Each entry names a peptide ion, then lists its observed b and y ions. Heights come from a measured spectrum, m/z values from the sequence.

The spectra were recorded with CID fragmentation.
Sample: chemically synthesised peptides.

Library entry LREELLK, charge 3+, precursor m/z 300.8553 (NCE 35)
130.6021 1 <y2²⁺>
135.5999 4 <b2²⁺>
147.1128 15 <y1>
187.1441 8 <y3²⁺>
200.1212 3 <b3²⁺>
251.6654 4 <y4²⁺>
260.1969 57 <y2>
264.6425 30 <b4²⁺>
270.1924 18 <b2>
316.1867 2 <y5²⁺>
321.1845 8 <b5²⁺>
373.2809 33 <y3>
377.7265 4 <b6²⁺>
394.2372 100 <y6²⁺>
399.2350 10 <b3>
502.3235 3 <y4>
528.2776 18 <b4>

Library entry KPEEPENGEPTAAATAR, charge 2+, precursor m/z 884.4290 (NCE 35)
347.2037 2 <y3>
355.1976 3 <b3>
418.2408 4 <y4>
484.2402 13 <b4>
489.2780 4 <y5>
560.3151 3 <y6>
642.8126 12 <y13²⁺>
661.3628 2 <y7>
707.3339 4 <y14²⁺>
710.3356 7 <b6>
711.3308 2 <b14²⁺>
758.4155 68 <y8>
771.8552 2 <y15²⁺>
820.3815 35 <y16²⁺>
824.3785 6 <b7>
887.4581 1 <y9>
944.4796 20 <y10>
1010.4425 22 <b9>
1058.5225 19 <y11>
1187.5651 3 <y12>
1279.5801 2 <b12>
1284.6179 100 <y13>
1350.6172 4 <b13>
1413.6605 30 <y14>
1421.6543 3 <b14>
1522.7020 1 <b15>
1542.7030 18 <y15>
1593.7391 4 <b16>
1639.7559 5 <y16>

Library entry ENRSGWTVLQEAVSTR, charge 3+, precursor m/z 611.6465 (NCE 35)
175.1190 2 <y1>
244.0928 2 <b2>
276.1666 18 <y2>
331.6770 2 <y6²⁺>
363.1987 71 <y3>
395.7063 12 <y7²⁺>
400.1939 2 <b3>
416.1908 2 <b7²⁺>
452.2484 23 <y8²⁺>
462.2671 57 <y4>
465.7250 25 <b8²⁺>
487.2259 2 <b4>
501.7826 9 <y9²⁺>
522.2671 44 <b9²⁺>
533.3042 51 <y5>
544.2474 5 <b5>
552.3064 8 <y10²⁺>
586.2964 49 <b10²⁺>
645.3461 4 <y11²⁺>
650.8177 66 <b11²⁺>
662.3468 46 <y6>
673.8568 3 <y12²⁺>
686.3362 79 <b12²⁺>
717.3728 7 <y13²⁺>
730.3267 11 <b6>
735.8704 100 <b13²⁺>
779.3864 42 <b14²⁺>
790.4053 60 <y7>
795.4233 19 <y14²⁺>
829.9103 13 <b15²⁺>
831.3744 11 <b7>
852.4448 4 <y15²⁺>
903.4894 22 <y8>
930.4428 29 <b8>
1002.5579 3 <y9>
1043.5269 9 <b9>
1103.6055 2 <y10>
1171.5854 2 <b10>

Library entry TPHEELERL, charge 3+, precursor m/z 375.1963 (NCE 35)
233.1082 2 <b4²⁺>
265.6685 7 <y4²⁺>
288.2030 13 <y2>
297.6295 11 <b5²⁺>
336.1666 7 <b3>
354.1716 9 <b6²⁺>
417.2456 31 <y3>
418.6929 6 <b7²⁺>
463.2405 7 <y7²⁺>
465.2092 2 <b4>
496.7434 2 <b8²⁺>
511.7669 100 <y8²⁺>
530.3297 13 <y4>
594.2518 7 <b5>
659.3723 2 <y5>
788.4149 2 <y6>

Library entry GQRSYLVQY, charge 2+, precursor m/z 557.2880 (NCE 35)
182.0812 4 <y1>
310.1397 24 <y2>
342.1884 3 <b3>
402.7218 13 <b7²⁺>
409.2082 9 <y3>
429.2205 1 <b4>
466.7511 100 <b8²⁺>
522.2922 3 <y4>
592.2838 5 <b5>
705.3679 18 <b6>
772.3876 2 <y6>
804.4363 66 <b7>
932.4948 15 <b8>

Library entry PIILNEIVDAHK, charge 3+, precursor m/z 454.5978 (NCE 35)
178.1080 1 <y3²⁺>
211.1441 14 <b2>
284.1717 3 <y2>
285.1557 11 <y5²⁺>
324.2282 10 <b3>
341.6978 18 <y6²⁺>
355.2088 9 <y3>
406.2191 2 <y7²⁺>
437.3122 8 <b4>
463.2405 3 <y8²⁺>
470.2358 32 <y4>
519.7825 15 <y9²⁺>
551.3552 16 <b5>
569.3042 100 <y5>
576.3246 75 <y10²⁺>
608.3402 7 <b11²⁺>
632.8666 19 <y11²⁺>
680.3978 65 <b6>
682.3882 17 <y6>
793.4818 11 <b7>
811.4308 3 <y7>
925.4738 4 <y8>

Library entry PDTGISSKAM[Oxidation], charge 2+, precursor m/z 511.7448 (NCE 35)
166.0532 3 <y1>
213.0870 23 <b2>
237.0903 5 <y2>
270.1283 3 <y5²⁺>
314.1347 20 <b3>
326.6703 2 <y6²⁺>
355.1811 2 <y7²⁺>
365.1853 7 <y3>
371.1561 10 <b4>
393.7032 3 <b8²⁺>
405.7049 3 <y8²⁺>
429.2218 5 <b9²⁺>
452.2173 24 <y4>
463.2184 9 <y9²⁺>
484.2402 54 <b5>
539.2494 100 <y5>
571.2722 6 <b6>
652.3334 21 <y6>
658.3043 2 <b7>
709.3549 32 <y7>
786.3992 6 <b8>
810.4026 57 <y8>
857.4363 8 <b9>
925.4295 10 <y9>